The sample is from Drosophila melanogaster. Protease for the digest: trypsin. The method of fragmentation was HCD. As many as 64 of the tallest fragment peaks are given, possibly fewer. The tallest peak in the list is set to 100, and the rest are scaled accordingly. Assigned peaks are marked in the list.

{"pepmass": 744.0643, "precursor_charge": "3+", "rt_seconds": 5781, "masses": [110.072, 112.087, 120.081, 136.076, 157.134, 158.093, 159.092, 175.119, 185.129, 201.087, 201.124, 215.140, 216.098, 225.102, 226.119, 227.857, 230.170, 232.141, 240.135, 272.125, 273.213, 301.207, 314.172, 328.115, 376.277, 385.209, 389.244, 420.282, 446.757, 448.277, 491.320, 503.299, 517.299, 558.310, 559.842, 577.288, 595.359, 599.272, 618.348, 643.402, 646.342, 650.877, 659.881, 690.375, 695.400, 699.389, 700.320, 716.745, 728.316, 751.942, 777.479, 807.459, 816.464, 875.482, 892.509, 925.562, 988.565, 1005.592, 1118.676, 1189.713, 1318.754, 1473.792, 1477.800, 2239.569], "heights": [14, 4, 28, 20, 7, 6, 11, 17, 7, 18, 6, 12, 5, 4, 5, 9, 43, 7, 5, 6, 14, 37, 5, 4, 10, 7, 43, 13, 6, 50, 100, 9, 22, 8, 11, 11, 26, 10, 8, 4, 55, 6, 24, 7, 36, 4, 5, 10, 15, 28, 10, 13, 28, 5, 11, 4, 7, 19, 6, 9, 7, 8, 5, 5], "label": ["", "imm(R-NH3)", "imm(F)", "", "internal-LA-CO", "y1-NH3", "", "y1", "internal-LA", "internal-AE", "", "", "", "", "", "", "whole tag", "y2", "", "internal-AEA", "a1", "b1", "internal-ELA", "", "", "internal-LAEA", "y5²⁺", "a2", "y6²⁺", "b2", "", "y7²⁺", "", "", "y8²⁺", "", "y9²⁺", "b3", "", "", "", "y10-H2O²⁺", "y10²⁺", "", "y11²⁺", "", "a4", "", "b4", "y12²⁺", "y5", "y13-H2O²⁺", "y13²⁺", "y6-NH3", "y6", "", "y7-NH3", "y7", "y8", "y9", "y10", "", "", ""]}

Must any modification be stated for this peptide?
Yes, it carries a TMT 6/10/11-plex tag on the N-terminus, trioxidation on C3 and a TMT 6/10/11-plex tag on K12.

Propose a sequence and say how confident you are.
(+229.16)-AFC(+47.98)ELAEAILDK(+229.16)TSGR 0.90

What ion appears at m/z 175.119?
Identity of m/z 175.119: y1 - the last residue (R), charge 1+.